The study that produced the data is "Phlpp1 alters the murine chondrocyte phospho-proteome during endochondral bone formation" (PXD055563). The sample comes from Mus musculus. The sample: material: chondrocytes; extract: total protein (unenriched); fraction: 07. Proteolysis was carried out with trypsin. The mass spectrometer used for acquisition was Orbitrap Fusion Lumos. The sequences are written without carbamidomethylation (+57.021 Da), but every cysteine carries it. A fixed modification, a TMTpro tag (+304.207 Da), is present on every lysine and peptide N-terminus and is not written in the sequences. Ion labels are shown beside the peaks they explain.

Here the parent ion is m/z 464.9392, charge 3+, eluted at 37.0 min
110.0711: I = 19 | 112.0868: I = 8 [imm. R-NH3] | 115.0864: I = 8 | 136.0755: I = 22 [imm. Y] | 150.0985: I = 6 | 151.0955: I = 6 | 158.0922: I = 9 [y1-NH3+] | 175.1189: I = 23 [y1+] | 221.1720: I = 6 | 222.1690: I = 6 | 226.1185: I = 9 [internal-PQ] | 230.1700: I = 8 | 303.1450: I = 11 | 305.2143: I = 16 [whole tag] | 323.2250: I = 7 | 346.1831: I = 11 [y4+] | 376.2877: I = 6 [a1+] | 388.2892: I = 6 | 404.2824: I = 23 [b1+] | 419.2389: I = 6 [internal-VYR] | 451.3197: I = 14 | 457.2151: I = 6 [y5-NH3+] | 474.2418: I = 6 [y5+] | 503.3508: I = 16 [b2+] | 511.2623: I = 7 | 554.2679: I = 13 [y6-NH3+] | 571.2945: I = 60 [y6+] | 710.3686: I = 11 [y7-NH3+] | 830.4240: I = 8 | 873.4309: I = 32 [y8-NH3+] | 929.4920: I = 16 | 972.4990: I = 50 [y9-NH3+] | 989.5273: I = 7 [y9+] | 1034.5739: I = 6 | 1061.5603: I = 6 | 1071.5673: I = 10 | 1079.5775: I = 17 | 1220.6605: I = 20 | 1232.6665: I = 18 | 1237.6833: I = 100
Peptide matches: {"VVYRPQGGGR": "99%"}
Theoretical neutral mass: 1391.7958 Da
Share of listed intensity explained: 52%
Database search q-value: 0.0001
Species: Mus musculus
Measured neutral mass: 1391.796 Da
Stretches of unproven order: Y3-R4